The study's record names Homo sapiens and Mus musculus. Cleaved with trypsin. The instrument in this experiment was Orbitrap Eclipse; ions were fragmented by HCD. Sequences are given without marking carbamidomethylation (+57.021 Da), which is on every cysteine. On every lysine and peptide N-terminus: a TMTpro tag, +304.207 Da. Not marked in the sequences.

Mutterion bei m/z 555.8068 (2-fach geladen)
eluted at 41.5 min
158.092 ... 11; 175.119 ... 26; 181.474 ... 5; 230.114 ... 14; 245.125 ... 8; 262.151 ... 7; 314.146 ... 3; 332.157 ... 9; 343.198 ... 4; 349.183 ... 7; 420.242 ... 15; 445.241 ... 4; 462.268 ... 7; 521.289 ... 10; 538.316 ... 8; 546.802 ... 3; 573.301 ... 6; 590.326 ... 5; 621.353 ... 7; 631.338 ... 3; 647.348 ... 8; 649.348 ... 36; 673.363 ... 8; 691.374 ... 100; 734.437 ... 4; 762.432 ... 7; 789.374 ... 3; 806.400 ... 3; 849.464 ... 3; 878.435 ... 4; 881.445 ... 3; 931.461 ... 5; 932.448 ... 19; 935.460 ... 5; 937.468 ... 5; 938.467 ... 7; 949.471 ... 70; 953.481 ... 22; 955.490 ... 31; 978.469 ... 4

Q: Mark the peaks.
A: y1 +R 175.119; y2 +S 262.151; y3 +S 349.183; y4 +I 462.268; y5 +Q 590.326; y6 +T 691.374; b1 +D 420.242; b2 +T 521.289; b3 +Q 649.348; b4 +I 762.432; b5 +S 849.464; y1-NH3 158.092; y2-NH3 245.125; y3-NH3 332.157; y4-NH3 445.241; y5-NH3 573.301; y6-H2O 673.363; b3-H2O 631.338; a3 621.353; a4 734.437; p-H2O²⁺ 546.802; TQ internal 230.114; TQI internal 343.198

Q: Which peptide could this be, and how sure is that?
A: DTQISSR (99%)

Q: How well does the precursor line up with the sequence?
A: Computed m/z 555.8073, giving -1.0 ppm error.

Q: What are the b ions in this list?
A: b1, b2, b3, b4 and b5.

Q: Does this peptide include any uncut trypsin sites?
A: There are none.

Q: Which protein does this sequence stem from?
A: Neurofascin (NFASC, O94856, Homo sapiens), residues 397 to 403; the same sequence is also encoded elsewhere (other genes: 1).